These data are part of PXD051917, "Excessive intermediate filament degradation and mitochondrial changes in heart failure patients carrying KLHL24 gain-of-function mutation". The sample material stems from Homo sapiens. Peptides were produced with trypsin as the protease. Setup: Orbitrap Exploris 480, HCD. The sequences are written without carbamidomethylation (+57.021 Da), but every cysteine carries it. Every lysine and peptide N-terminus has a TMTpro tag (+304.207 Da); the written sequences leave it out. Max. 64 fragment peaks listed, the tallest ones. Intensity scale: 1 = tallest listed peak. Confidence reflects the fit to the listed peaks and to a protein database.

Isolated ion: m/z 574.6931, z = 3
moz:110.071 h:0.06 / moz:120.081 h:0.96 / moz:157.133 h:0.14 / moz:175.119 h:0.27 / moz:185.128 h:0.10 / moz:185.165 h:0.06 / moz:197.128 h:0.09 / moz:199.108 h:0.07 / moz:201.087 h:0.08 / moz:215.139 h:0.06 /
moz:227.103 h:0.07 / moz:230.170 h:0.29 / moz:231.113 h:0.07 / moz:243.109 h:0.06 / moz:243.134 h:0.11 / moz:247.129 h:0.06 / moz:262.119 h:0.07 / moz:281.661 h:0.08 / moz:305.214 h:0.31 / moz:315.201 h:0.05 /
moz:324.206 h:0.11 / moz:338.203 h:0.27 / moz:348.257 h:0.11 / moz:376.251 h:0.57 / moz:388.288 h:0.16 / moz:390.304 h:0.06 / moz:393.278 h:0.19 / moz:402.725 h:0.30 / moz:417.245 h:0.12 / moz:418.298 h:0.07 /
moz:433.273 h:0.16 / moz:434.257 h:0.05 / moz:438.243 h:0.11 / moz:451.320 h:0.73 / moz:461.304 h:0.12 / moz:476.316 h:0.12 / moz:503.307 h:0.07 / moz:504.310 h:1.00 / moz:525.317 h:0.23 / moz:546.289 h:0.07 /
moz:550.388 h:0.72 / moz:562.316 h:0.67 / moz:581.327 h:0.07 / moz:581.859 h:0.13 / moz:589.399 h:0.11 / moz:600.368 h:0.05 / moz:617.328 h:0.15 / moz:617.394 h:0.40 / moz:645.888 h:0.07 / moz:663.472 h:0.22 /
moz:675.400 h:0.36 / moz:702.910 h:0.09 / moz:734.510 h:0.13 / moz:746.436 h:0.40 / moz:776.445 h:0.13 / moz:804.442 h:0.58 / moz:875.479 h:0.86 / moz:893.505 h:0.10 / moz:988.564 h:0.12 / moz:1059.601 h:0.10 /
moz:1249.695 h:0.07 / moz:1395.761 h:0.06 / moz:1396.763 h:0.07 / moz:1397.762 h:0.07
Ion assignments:
m/z 875.479: b5
m/z 451.320: y1
m/z 550.388: y2
m/z 562.316: b2
m/z 804.442: b4
m/z 675.400: b3
m/z 305.214: intact tag
m/z 663.472: y3
m/z 433.273: b1
m/z 776.445: a4
m/z 734.510: y4
m/z 988.564: b6
m/z 1059.601: b7
Likeliest peptide: QEIEALAIVK
Conf.: confident, 99%
Modified residues: only the fixed ones; Molecular formula: C66[13C]14H138N14[15N]4O22; Backbone bonds with an ion: 9 of 9; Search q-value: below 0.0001; From protein: Isoform 3 of Kinesin-like protein KIF1B (KIF1B, O60333-3); Observed mass: 1721.057 Da
Further peaks fit a co-eluting peptide: AQLEFNQIKAEIER (4+, m/z 575.08): y1 175.119, y3 417.245, b2 504.310, y4 546.289, y5 617.328, b3 617.394, b4 746.436, b5 893.505